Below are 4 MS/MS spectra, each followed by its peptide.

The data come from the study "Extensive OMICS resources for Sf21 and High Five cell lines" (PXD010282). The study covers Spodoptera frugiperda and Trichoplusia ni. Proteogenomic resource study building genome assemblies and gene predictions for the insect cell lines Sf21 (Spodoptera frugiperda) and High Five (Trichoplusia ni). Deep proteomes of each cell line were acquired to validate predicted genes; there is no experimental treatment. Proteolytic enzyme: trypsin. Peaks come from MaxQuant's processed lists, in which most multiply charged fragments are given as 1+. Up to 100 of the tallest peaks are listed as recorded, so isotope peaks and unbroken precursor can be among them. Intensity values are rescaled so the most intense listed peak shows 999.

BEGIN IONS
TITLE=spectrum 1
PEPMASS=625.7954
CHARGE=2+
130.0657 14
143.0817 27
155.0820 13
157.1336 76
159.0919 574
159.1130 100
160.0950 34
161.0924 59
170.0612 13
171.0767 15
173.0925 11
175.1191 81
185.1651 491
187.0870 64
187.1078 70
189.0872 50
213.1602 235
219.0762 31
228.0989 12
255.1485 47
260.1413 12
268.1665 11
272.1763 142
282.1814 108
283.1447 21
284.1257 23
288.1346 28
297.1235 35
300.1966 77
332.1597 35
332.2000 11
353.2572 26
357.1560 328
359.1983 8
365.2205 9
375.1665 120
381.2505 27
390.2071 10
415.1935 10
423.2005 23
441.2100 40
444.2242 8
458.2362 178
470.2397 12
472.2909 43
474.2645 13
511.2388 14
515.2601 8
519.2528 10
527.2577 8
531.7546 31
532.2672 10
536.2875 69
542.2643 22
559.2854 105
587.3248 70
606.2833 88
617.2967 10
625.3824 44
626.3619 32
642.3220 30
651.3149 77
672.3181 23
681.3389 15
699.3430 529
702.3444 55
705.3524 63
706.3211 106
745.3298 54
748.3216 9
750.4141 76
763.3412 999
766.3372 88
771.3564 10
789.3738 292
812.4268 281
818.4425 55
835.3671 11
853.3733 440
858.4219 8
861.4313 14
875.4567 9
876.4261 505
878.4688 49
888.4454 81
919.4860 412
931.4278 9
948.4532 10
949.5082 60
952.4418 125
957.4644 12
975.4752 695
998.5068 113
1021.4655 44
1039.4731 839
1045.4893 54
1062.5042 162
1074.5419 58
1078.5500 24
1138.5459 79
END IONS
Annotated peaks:
159.0919 → Imm-W
160.0950 → Imm-W isotope
161.0924 → a2
171.0767 → b2-H2O
175.1191 → y1
189.0872 → b2
284.1257 → PGE internal
357.1560 → b3-H2O
375.1665 → b3
441.2100 → y4-NH3
458.2362 → y4
470.2397 → b4-H2O
527.2577 → b5-H2O
531.7546 → y9++
559.2854 → y5
642.3220 → y6-CH4SO
699.3430 → y7-CH4SO
706.3211 → y6
745.3298 → y7-H2O
763.3412 → y7
812.4268 → y8-CH4SO
858.4219 → y8-H2O
876.4261 → y8
998.5068 → y9-CH4SO
1062.5042 → y9
ID: STWLGM[+15.9949]TPGER, probability 99%
Modifications: oxidation on M6
Elemental formula: C53H83N15O18S
Calculated monoisotopic mass: 1249.5761 Da
Matched intensity: 42%
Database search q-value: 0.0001
Organism: Trichoplusia ni

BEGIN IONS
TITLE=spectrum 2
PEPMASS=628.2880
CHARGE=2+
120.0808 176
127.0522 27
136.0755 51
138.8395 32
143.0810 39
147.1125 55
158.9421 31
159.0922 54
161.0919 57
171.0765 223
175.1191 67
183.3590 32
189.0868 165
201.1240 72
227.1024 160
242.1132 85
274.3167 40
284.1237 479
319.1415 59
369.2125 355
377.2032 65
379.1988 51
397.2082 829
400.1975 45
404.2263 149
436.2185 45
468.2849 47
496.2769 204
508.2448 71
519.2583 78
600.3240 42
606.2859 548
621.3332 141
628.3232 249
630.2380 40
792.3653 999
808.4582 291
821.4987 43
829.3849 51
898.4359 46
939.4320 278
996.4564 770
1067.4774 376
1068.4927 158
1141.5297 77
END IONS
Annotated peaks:
120.0808 → Imm-F
159.0922 → Imm-W
161.0919 → a2
171.0765 → b2-H2O
175.1191 → y1
189.0868 → b2
242.1132 → b3-H2O
404.2263 → y3
519.2583 → y4
606.2859 → y5
792.3653 → y6
939.4320 → y7
996.4564 → y8
ID: TSAGFWSDQTR, probability 99%
Modifications: none
Elemental formula: C54H78N16O19
Calculated monoisotopic mass: 1254.5629 Da
Matched intensity: 46%
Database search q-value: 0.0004

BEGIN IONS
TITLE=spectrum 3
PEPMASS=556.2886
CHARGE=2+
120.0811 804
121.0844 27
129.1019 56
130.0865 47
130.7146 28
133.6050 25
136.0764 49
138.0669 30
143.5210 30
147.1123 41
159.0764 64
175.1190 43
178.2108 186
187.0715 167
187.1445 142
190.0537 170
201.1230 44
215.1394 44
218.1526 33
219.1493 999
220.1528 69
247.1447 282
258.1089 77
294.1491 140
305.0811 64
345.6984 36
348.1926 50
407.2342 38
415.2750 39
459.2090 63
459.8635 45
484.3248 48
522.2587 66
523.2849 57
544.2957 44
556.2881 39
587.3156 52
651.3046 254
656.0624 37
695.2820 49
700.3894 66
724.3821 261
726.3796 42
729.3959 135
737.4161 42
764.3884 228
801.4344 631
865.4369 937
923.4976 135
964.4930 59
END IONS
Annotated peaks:
120.0811 → Imm-F
121.0844 → Imm-F isotope
129.1019 → y1-H2O
130.0865 → y1-NH3
147.1123 → y1
187.1445 → TL-CO internal
201.1230 → VT internal
215.1394 → TL internal
219.1493 → a2
220.1528 → a2 isotope
247.1447 → b2
294.1491 → y2
348.1926 → b3
407.2342 → y3
459.2090 → TLED internal
522.2587 → y4
556.2881 → prec++
651.3046 → y5
700.3894 → y6-CH4SO
764.3884 → y6
801.4344 → y7-CH4SO
865.4369 → y7
ID: FVTLEDIM[+15.9949]K, probability 99%
Modifications: oxidation on M8
Elemental formula: C50H82N10O16S
Calculated monoisotopic mass: 1110.5631 Da
Matched intensity: 71%
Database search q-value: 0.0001
Organism: Spodoptera frugiperda

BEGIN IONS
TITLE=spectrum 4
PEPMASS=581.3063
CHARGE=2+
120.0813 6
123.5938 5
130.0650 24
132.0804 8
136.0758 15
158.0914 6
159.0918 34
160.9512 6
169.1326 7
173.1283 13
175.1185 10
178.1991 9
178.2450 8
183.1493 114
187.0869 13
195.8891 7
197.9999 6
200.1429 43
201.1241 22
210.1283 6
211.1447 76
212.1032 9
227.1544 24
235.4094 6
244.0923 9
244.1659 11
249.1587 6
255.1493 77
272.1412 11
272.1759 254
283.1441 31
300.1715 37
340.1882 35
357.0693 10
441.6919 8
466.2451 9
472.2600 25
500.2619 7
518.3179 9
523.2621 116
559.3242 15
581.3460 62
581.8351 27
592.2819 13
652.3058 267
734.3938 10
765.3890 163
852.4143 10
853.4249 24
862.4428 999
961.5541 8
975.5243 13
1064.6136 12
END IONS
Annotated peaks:
120.0813 → Imm-F
158.0914 → y1-NH3
159.0918 → Imm-W
175.1185 → y1
183.1493 → LP-CO internal
211.1447 → LP internal
272.1759 → a2
300.1715 → b2
340.1882 → PLE internal
466.2451 → y4
523.2621 → y5
652.3058 → y6
765.3890 → y7
862.4428 → y8
975.5243 → y9
ID: WLPLEGFSGR, probability 99%
Modifications: none
Elemental formula: C55H80N14O14
Calculated monoisotopic mass: 1160.5978 Da
Matched intensity: 78%
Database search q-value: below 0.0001